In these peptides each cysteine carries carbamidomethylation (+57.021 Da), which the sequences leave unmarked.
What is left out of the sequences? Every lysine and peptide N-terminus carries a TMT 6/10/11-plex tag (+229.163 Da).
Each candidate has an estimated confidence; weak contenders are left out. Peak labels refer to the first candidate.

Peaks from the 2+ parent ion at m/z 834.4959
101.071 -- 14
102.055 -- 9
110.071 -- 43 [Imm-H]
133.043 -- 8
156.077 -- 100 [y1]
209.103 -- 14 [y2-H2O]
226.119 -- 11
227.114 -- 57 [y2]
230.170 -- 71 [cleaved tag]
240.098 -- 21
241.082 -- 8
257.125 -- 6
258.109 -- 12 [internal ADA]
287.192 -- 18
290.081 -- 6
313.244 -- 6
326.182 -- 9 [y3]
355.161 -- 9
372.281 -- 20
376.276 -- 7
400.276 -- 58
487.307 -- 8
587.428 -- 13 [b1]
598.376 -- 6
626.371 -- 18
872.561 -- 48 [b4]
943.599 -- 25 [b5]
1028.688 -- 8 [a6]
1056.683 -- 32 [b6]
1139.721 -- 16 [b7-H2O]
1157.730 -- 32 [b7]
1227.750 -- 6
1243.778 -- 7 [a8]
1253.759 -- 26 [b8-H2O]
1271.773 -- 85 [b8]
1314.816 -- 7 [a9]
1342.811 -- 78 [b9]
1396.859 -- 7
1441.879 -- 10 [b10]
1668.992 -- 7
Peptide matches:
1. KVADALTNAVAH (99%)
Explained intensity: 73%; Bonds covered: 9 of 11; Species: Homo sapiens; Neutral mass: 1666.977 Da; Specificity: one end was not made by the enzyme

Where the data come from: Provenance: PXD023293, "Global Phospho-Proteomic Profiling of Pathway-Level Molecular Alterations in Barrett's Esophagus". The analysed material came from Homo sapiens. Biopsies lysed in 8 M urea, homogenized, reduced/alkylated, trypsin digested, TMT-11plex labelled and pooled; offline reverse-phase fractionation (discovery cohort); TiO2 phosphopeptide enrichment; Easy nLC 1200 nanoflow LC on Q Exactive HF-X, HCD; MaxQuant search. Experimental condition: material: esophageal biopsy; multiplexed: Barrett's esophagus, paired adjacent normal and non-Barrett's control biopsies. Proteins were subjected to digestion with trypsin. The instrument was Q Exactive HF-X. Fragment m/z values are singly charged equivalents where a charge could be assigned, and as recorded otherwise.